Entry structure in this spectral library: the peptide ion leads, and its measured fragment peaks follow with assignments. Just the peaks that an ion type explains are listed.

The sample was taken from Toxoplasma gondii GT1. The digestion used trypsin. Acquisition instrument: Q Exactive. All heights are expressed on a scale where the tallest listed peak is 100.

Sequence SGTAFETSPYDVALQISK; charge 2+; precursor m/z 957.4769
147.112=6.0 <y1>
191.118=9.9 <int. AF-CO>
219.113=9.6 <int. AF>
228.097=33.3 <b3-H2O>
234.144=20.0 <y2>
242.150=5.4 <int. LQ>
246.108=18.4 <b3>
277.117=15.6 <int. FE>
299.134=38.1 <b4-H2O>
313.188=6.8 <int. ALQ>
317.145=15.6 <b4>
347.229=15.2 <y3>
348.154=13.9 <int. AFE>
360.154=6.9 <int. FET-H2O>
376.149=12.1 <int. PYD>
378.165=7.8 <int. FET>
436.218=6.0 <a5>
446.202=21.7 <b5-H2O>
449.201=5.3 <int. TAFE>
457.275=6.8 <y4-H2O>
458.261=9.0 <y4-NH3>
464.212=9.9 <b5>
475.216=6.2 <int. PYDV>
475.287=26.4 <y4>
546.256=10.0 <int. PYDVA>
567.314=5.6 <y10++>
575.245=16.0 <b6-H2O>
588.372=26.9 <y5>
593.251=8.2 <b6>
758.479=19.7 <y7>
873.503=13.2 <y8>
1036.570=6.8 <y9>
1133.617=100.0 <y10>
1220.650=57.1 <y11>
1321.697=56.8 <y12>
1432.733=9.4 <y13-H2O>
1450.737=29.2 <y13>
1597.807=18.0 <y14>
ID confidence: 99%

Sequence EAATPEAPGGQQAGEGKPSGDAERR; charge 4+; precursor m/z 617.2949
173.092=24.1 <a2>
175.119=18.0 <y1>
183.076=11.3 <b2-H2O>
187.071=20.3 <int. GE>
199.108=26.8 <int. TP>
201.087=19.8 <b2>
226.118=12.2 <int. APG>
227.102=51.4 <int. PE>
254.113=8.0 <b3-H2O>
258.107=9.0 <int. AGE>
266.153=9.6 <y4++>
272.123=12.4 <b3>
298.140=42.6 <int. PEA>
331.219=8.2 <y2>
340.163=7.6 <int. PGGQ>
355.160=22.1 <b4-H2O>
373.172=8.4 <b4>
444.219=16.1 <y8++>
531.297=10.4 <y4>
536.779=16.4 <y10++>
599.625=68.0 <y18+++>
623.305=20.4 <y19+++>
623.638=28.8 <y19+++ 13C>
629.809=45.2 <y12++>
665.329=30.4 <y13++>
698.670=22.5 <y21+++>
720.847=8.1 <y14-NH3++>
729.357=14.7 <y14++>
821.894=8.7 <y16++>
850.412=30.8 <y17++>
890.419=15.7 <y18-NH3++>
898.934=100.0 <y18++>
934.455=44.3 <y19++>
990.458=8.1 <y20-NH3++>
998.977=17.1 <y20++>
ID confidence: 99%

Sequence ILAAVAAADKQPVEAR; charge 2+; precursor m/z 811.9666
175.119=35.3 <y1>
199.181=19.6 <a2>
227.176=24.1 <b2>
242.150=38.7 <int. AAV>
246.156=24.4 <y2>
256.166=18.4 <int. LAA>
298.213=39.8 <b3>
355.235=27.2 <int. LAAV>
369.252=35.3 <b4>
571.321=38.7 <y5>
578.310=19.9 <y11++>
663.372=12.5 <y13++>
698.887=34.0 <y14++>
699.382=52.3 <y6>
827.479=42.5 <y7>
942.500=29.5 <y8>
1013.541=56.9 <y9>
1084.571=54.0 <y10>
1155.617=100.0 <y11>
1254.682=25.8 <y12>
1325.704=14.0 <y13>
1396.767=15.7 <y14>
ID confidence: 99%

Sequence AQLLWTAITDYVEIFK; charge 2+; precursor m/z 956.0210
159.091=10.3 <imm W>
183.075=16.3 <b2-NH3>
185.128=10.6 <int. AI>
200.103=88.0 <b2>
294.181=18.5 <y2>
313.185=100.0 <b3>
407.268=12.2 <y3>
426.268=16.0 <b4>
612.349=12.7 <b5>
1014.506=35.2 <y8>
1127.578=25.5 <y9>
1198.625=30.6 <y10>
1299.673=44.7 <y11>
1485.751=34.3 <y12>
ID confidence: 99%

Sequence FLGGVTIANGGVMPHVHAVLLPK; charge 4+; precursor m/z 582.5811
214.118=12.9 <int. GGV>
226.154=23.8 <y2-H2O>
229.093=13.7 <int. NGG>
233.164=62.4 <a2>
244.165=100.0 <y2>
261.159=22.9 <b2>
315.165=12.4 <int. GGVT>
357.247=11.0 <y3>
507.316=17.2 <y9++>
555.842=43.7 <y10++>
557.307=21.8 <b6-H2O>
575.318=17.0 <b6>
621.365=15.6 <y11++>
727.917=14.9 <y14++>
728.420=16.3 <y14++ 13C>
777.503=18.3 <y7>
784.937=12.3 <y15++>
811.942=10.1 <y16-NH3++>
820.454=9.8 <y16++>
820.954=11.5 <y16++ 13C>
876.556=10.2 <y8>
1110.681=30.8 <y10>
ID confidence: 99%